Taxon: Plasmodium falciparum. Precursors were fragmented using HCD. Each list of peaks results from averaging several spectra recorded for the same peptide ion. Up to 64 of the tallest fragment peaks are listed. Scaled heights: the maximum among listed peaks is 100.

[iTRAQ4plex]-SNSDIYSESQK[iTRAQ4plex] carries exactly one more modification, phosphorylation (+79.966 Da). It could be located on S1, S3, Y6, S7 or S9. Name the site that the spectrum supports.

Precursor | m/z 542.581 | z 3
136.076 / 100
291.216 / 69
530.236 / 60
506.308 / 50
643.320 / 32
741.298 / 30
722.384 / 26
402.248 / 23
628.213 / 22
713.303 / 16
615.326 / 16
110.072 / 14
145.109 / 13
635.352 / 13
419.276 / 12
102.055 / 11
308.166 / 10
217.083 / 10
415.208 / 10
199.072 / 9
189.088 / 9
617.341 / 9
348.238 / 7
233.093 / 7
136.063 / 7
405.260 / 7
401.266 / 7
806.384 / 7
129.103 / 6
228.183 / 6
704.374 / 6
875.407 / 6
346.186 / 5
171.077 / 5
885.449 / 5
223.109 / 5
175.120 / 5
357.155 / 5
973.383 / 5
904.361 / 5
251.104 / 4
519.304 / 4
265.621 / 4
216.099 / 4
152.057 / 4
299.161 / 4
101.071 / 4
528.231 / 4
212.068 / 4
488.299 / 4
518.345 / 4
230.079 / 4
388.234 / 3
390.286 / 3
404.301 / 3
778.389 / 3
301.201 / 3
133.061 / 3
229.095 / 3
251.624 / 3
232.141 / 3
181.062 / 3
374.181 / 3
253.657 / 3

Localized to S3: [iTRAQ4plex]-SNS[Phospho]DIYSESQK[iTRAQ4plex]. What is seen for b1 at 232.141 and b2 at 346.186 fits S3 and does not fit S1. The modification must be on S3, not on Y6, to fit b4 at 628.213, b5 at 741.298 and y6 at 885.449. With the modification on S3 there is a fit to b4 at 628.213, y5 at 722.384 and b5 at 741.298; with it on S7 there is not.

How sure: 99%
Fragment matches:
101.071: immonium Q
102.055: immonium E
136.076: immonium Y
145.109: whole tag
189.088: int(SE-CO)
199.072: int(SE-H2O)
216.099: int(SQ)
217.083: int(SE)
223.109: int(YS-CO)
232.141: b1
233.093: int(YS-H2O)
251.104: int(YS)
253.657: y3 2+
291.216: y1
346.186: b2
401.266: y2-H2O
402.248: y2-NH3
415.208: b3-H3PO4
419.276: y2
488.299: y3-H2O
506.308: y3
530.236: b4-H3PO4
617.341: y4-H2O
628.213: b4
635.352: y4
643.320: b5-H3PO4
704.374: y5-H2O
713.303: a5
722.384: y5
741.298: b5
806.384: b6-H3PO4
885.449: y6
904.361: b6
973.383: b7-H2O